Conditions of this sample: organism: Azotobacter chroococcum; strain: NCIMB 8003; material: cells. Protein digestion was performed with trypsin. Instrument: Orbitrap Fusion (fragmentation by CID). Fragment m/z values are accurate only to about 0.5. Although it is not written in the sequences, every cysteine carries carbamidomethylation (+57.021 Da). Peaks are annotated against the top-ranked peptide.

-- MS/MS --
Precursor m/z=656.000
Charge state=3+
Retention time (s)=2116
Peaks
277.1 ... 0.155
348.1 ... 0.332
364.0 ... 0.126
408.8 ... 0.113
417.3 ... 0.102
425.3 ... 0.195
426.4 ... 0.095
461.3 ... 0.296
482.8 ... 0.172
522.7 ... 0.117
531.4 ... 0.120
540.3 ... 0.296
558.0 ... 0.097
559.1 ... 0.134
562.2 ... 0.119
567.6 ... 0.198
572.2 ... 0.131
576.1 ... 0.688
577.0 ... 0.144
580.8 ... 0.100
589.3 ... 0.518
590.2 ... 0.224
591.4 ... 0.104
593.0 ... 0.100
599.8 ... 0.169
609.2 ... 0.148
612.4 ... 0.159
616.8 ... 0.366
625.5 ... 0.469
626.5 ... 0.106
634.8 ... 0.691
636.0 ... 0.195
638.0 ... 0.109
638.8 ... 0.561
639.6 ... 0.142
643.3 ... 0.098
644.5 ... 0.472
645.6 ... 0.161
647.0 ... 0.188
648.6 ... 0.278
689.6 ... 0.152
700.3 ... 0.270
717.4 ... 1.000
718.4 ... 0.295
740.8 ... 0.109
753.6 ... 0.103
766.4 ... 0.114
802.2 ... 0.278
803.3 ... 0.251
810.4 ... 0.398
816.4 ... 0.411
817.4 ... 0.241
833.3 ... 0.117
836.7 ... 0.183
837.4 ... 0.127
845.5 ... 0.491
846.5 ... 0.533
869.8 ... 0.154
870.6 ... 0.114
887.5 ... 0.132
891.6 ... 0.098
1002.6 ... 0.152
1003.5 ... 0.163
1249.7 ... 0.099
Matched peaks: 348.1 [y(3) +NSK] | 461.3 [y(4) +L] | 589.3 [y(5) +Q] | 717.4 [y(6) +Q] | 816.4 [y(7) +V] | 408.8 [y(7)^2+] | 887.5 [y(8) +A] | 1002.6 [y(9) +D] | 766.4 [y(14)^2+] | 802.2 [y(15)^2+ +A] | 845.5 [y(16)^2+ +S] | 277.1 [b(2) +M(ox)E] | 482.8 [b(9)^2+] | 540.3 [b(10)^2+ +D] | 576.1 [b(11)^2+ +A] | 1249.7 [b(12) +V] | 625.5 [b(12)^2+] | 689.6 [b(13)^2+ +Q] | 753.6 [b(14)^2+ +Q] | 700.3 [y(6)-NH3] | 833.3 [b(8)-H2O] | 531.4 [b(10)-H2O^2+] | 590.2 [y(5) M+1] | 718.4 [y(6) M+1] | 817.4 [y(7) M+1]
Top hit: M(ox)ESASKSNLDAVQQLNSK
Confidence in the match: 99%
Modifications: oxidation on M1
Explained intensity: 48%
Cleavages seen: 10 of 17
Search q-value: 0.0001
Precursor neutral mass: 1964.978 Da